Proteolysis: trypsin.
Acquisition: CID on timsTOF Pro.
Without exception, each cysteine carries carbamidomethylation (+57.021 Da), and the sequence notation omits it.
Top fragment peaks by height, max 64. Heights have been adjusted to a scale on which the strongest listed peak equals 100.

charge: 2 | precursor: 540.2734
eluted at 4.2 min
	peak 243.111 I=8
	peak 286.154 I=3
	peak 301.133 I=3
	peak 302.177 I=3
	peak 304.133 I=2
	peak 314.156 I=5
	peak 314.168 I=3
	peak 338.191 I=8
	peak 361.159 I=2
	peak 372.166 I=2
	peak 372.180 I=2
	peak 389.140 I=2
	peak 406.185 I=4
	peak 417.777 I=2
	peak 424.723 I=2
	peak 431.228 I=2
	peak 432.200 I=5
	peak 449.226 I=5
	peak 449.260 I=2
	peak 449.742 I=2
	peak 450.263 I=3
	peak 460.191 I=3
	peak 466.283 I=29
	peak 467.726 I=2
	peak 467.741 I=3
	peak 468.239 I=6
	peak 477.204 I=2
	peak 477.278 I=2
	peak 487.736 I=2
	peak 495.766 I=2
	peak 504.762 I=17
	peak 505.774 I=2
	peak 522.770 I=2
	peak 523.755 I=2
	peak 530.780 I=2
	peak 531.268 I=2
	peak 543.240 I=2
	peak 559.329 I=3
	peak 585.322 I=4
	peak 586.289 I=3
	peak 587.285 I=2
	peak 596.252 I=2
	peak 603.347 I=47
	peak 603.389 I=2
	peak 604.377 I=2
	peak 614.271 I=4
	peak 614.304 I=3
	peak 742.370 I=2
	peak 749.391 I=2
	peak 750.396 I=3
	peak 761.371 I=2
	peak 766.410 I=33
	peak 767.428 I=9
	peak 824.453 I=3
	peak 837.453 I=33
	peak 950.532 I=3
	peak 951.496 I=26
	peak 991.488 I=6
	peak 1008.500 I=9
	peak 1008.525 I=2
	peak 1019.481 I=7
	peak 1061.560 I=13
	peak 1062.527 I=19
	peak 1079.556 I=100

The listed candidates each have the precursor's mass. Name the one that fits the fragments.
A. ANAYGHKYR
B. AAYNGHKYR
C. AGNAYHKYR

AGNAYHKYR, option C. Count of matched b and y ions: 8 for A, 8 for B and 12 for C.

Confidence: 99%
Peaks accounted for:
338.191  y2
466.283  y3
603.347  y4
302.177  y4^2
766.410  y5
837.453  y6
951.496  y7
1008.500  y8
504.762  y8^2
243.111  b3
314.156  b4
477.204  b5
614.271  b6
742.370  b7
449.260  y3-NH3
749.391  y5-NH3
467.726  y7-NH3^2
991.488  y8-NH3
460.191  b5-NH3
596.252  b6-H2O
286.154  a4
531.268  prec-H2O^2
1079.556  prec
301.133  internal YH